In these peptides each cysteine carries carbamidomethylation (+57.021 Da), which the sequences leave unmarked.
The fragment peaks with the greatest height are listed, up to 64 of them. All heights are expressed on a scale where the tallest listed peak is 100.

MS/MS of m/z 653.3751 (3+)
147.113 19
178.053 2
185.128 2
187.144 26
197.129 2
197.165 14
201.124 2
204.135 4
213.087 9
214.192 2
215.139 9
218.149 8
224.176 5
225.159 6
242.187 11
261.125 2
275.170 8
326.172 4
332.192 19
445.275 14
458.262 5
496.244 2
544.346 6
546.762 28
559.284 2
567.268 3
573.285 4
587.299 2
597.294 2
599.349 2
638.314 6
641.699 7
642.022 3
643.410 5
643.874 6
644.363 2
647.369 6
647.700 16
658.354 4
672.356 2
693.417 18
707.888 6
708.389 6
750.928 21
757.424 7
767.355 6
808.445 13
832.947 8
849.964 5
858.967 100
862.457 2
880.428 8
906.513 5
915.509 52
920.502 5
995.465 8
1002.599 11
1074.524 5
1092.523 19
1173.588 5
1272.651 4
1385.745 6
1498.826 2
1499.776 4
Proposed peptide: KLTDDVQRPYVVVLGGAK (99%)
Mods: none
Mass error: +1.9 ppm
Matched intensity: 71%
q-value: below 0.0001
Taxon: Amycolatopsis mediterranei
Order not shown by the fragments: Q7-R8, P9-V11
Fragment annotation: 147.113: y1; 187.144: int. LT-CO; 197.129: int. LT-H2O; 201.124: y2-NH3; 214.192: a2; 215.139: int. LT; 218.149: y2; 224.176: b2-H2O; 225.159: b2-NH3; 242.187: b2; 261.125: int. PY; 275.170: y3; 332.192: y4; 445.275: y5; 458.262: b4; 544.346: y6; 573.285: b5; 643.410: y7; 643.874: y12++; 644.363: a6; 647.369: precursor-H2O+++; 647.700: precursor-NH3+++; 658.354: b11++; 672.356: b6; 693.417: y13++; 707.888: b12++; 708.389: b12++ iso1; 750.928: y14++; 757.424: b13++; 808.445: y15++; 849.964: y16-H2O++; 858.967: y16++; 906.513: b17++; 915.509: y17++; 1002.599: y10

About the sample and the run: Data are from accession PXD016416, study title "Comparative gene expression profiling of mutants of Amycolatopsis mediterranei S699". The sample is from Amycolatopsis mediterranei S699. Enzymatic digestion was performed using trypsin. The instrument used was Q Exactive.